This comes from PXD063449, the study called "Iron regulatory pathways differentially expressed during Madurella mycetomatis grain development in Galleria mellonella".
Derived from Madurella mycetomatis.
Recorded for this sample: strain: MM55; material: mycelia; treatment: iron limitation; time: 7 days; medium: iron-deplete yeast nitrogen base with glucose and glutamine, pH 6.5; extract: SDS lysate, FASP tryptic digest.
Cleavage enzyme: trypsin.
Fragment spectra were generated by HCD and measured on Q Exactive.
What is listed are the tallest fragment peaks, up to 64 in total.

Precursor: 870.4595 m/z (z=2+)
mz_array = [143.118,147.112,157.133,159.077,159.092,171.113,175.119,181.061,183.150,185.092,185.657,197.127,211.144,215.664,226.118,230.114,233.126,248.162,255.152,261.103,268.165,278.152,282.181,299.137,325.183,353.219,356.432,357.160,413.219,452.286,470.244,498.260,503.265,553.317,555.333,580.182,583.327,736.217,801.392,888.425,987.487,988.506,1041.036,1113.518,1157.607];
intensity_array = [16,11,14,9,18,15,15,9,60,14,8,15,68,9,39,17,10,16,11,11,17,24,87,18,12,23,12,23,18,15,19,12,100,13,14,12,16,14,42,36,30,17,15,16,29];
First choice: AVPLAMGLVSPSNPQMK - confident, 99%
Mods: none
Theoretical neutral mass: 1738.9110 Da
Explained intensity: 52%
Source protein: 26S proteasome regulatory subunit RPN1 (MMYC01_205928, A0A175W377)
Position in protein: 685-701
Taxon: Madurella mycetomatis
Measured neutral mass: 1738.904 Da
Residues the ladder does not order: A1-V2, L4-A5, G7-L8, P11-N13, P14-Q15
Fragment ions: 143.118 [a2], 147.112 [y1], 171.113 [b2], 268.165 [b3], 278.152 [y2], 282.181 [internal PLA], 299.137 [internal PSN], 357.160 [internal PQM], 413.219 [internal PLAM], 452.286 [b5], 470.244 [internal PLAMG], 503.265 [y4], 555.333 [a6], 583.327 [b6], 801.392 [y7], 888.425 [y8], 987.487 [y9], 1157.607 [y11]